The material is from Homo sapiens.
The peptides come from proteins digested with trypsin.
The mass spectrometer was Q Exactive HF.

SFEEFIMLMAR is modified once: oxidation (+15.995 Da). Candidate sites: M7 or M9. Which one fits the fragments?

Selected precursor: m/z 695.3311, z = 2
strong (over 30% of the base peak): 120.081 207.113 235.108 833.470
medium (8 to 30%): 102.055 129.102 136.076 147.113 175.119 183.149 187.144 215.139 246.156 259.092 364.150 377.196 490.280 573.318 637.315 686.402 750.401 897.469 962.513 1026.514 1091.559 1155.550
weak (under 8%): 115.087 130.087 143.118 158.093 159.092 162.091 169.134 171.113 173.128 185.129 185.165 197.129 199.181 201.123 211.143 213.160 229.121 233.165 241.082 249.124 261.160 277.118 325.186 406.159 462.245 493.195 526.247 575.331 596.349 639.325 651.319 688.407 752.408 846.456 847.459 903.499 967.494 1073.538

Supporting ion data: y3 at 377.196 and y4 at 490.280. Fit: M7, not M9. The site is M7: SFEEFIM(ox)LMAR.

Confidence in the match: high
Peak identities: 175.119 is y1 +R | 246.156 is y2 +A | 377.196 is y3 +M | 490.280 is y4 +L | 637.315 is y5 +M(ox) | 750.401 is y6 +I | 897.469 is y7 +F | 1026.514 is y8 +E | 1155.550 is y9 +E | 235.108 is b2 +SF | 364.150 is b3 +E | 493.195 is b4 +E | 158.093 is y1-NH3 | 573.318 is y5-CH4SO | 686.402 is y6-CH4SO | 833.470 is y7-CH4SO | 962.513 is y8-CH4SO | 1091.559 is y9-CH4SO | 207.113 is a2 | 233.165 is int(FI-CO) | 241.082 is int(EE-H2O) | 249.124 is int(FE-CO) | 259.092 is int(EE) | 261.160 is int(FI) | 277.118 is int(FE) | 406.159 is int(FEE) | 102.055 is imm. E | 120.081 is imm. F